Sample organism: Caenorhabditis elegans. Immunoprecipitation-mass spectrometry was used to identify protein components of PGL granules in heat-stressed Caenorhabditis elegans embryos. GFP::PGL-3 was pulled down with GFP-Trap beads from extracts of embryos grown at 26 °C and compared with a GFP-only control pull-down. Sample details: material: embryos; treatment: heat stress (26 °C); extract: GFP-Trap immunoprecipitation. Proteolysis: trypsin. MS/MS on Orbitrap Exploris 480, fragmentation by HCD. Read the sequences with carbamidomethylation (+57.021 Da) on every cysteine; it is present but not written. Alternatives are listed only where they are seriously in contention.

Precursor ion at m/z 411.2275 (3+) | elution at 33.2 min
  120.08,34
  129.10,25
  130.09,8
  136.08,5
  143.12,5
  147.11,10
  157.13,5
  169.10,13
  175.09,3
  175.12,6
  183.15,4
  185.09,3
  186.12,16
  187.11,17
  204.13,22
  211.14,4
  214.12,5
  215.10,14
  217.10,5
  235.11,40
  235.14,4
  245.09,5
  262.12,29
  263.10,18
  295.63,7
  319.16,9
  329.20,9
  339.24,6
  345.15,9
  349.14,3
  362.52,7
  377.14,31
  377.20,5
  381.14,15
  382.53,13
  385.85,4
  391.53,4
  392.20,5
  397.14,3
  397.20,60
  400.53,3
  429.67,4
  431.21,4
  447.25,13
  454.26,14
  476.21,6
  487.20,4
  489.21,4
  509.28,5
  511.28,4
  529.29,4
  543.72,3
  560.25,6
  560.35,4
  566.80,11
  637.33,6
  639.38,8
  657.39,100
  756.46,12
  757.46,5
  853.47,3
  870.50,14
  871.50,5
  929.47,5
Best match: VDFNVPLKDGK (confidence 99%)
Modifications: none | Elemental formula: C56H90N14O17 | Precursor mass error: -0.1 ppm | Cleavages seen: 9 of 10 | Source protein: Probable phosphoglycerate kinase (pgk-1, P91427) | Residues: 23-33 | Taxon: Caenorhabditis elegans | Neutral mass: 1230.661 Da
Identified fragments:
mz,ion
120.08,F immonium
129.10,y1-H2O
130.09,y1-NH3
147.11,y1
183.15,int(PL-CO)
186.12,y2-H2O
187.11,a2
204.13,y2
211.14,int(PL)
214.12,int(NV)
215.10,b2
235.11,int(DF-CO)
262.12,int(FN)
263.10,int(DF)
319.16,y3
329.20,y6^2
339.24,int(PLK)
377.14,int(DFN)
447.25,y4
454.26,int(PLKD)
476.21,b4
509.28,y9^2
511.28,int(PLKDG)
566.80,y10^2
639.38,y6-H2O
657.39,y6
756.46,y7
853.47,y8-NH3
870.50,y8